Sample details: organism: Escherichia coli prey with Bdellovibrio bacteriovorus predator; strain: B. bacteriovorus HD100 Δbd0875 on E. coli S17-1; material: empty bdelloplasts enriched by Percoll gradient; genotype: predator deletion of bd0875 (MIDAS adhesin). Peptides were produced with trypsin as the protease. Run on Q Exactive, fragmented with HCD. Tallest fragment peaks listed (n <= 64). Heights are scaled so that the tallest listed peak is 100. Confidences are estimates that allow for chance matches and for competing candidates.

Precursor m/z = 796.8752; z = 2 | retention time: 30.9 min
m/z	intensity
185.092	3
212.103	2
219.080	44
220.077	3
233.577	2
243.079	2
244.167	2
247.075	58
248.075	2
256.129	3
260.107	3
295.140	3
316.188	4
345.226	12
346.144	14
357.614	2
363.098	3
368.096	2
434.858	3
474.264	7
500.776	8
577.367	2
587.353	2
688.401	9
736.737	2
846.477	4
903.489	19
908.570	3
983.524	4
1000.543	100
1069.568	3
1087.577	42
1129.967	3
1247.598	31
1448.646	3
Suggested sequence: DMVC[Carbamidomethyl]SPGGTTIEAVR
Confidence: 99%
Other candidates: n/a
PTMs: carbamidomethylation on C4 | Chemical formula: C64H109N19O24S2 | Monoisotopic mass: 1591.7334 Da | Precursor mass error: +1.5 ppm | Matched intensity: 90% | Bond coverage: 10 of 14 | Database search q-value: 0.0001 | Precursor neutral mass: 1591.736 Da
Annotation: 185.092 int(SP), 212.103 int(PGG), 219.080 a2, 247.075 b2, 260.107 int(VC[Carbamidomethyl]), 316.188 int(TTI), 345.226 y3, 346.144 b3, 474.264 y4, 500.776 y10(2+), 587.353 y5, 688.401 y6, 846.477 y8, 903.489 y9, 983.524 y10-NH3, 1000.543 y10, 1069.568 y11-H2O, 1087.577 y11, 1247.598 y12